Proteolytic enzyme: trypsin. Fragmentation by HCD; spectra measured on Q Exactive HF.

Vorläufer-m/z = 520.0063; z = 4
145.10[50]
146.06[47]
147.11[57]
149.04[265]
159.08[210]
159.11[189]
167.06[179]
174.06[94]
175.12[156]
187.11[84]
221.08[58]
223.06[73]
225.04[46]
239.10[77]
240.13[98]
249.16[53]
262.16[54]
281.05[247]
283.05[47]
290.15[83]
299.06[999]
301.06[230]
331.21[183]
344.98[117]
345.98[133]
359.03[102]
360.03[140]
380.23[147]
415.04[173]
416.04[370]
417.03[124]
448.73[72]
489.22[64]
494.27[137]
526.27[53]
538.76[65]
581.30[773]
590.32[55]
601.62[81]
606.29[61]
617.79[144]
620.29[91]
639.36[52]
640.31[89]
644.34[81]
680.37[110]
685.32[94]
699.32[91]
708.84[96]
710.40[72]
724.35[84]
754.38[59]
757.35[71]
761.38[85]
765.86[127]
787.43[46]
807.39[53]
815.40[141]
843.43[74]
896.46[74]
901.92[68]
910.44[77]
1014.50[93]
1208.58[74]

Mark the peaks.
175.12 = y_1 | 331.21 = y_3 | 494.27 = y_4 | 581.30 = y_5 | 680.37 = y_6 | 843.43 = y_7 | 1014.50 = y_9 | 1208.58 = y_11 | 640.31 = y_12²⁺ | 708.84 = y_13²⁺ | 765.86 = y_14²⁺ | 815.40 = y_15²⁺ | 910.44 = y_16²⁺ | 159.08 = b_2 | 617.79 = b_12²⁺ | 699.32 = b_13²⁺ | 757.35 = y_14-NH3²⁺ | 901.92 = y_16-NH3²⁺ | 240.13 = b_3-H2O

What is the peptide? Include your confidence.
{"ASVW(+3.99)VNHAGHGNYVSYGVR": 0.90}

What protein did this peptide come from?
Transketolase, chromosomal (cbbTC, P21725), residues 398 to 416 (shared; other genes: 1).